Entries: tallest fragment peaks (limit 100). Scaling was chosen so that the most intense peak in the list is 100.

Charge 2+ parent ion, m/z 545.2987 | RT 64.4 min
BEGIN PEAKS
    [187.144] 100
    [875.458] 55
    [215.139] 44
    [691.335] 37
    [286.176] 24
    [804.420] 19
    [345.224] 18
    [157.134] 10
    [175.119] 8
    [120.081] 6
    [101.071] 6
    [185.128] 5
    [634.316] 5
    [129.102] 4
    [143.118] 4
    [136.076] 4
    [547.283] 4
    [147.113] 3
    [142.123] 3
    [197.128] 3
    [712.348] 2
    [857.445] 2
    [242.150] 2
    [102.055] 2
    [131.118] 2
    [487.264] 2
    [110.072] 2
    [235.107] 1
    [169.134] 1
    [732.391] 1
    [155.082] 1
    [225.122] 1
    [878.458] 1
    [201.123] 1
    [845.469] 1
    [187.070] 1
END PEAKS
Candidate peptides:
* TIALGSSDGLR | confident
Mass error: +0.2 ppm
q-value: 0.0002
Measured neutral mass: 1088.583 Da
Residues the ladder does not order: T1-I2, S7-D8, G9-L10
Peak identities:
175.119  y1
345.224  y3
547.283  y5
634.316  y6
691.335  y7
804.420  y8
875.458  y9
215.139  b2
286.176  b3
857.445  y9-18
197.128  b2-18
187.144  a2
157.134  int IA-28
185.128  int IA
242.150  int ALG

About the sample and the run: Protease used: trypsin. Recorded with HCD fragmentation (instrument: Q Exactive HF).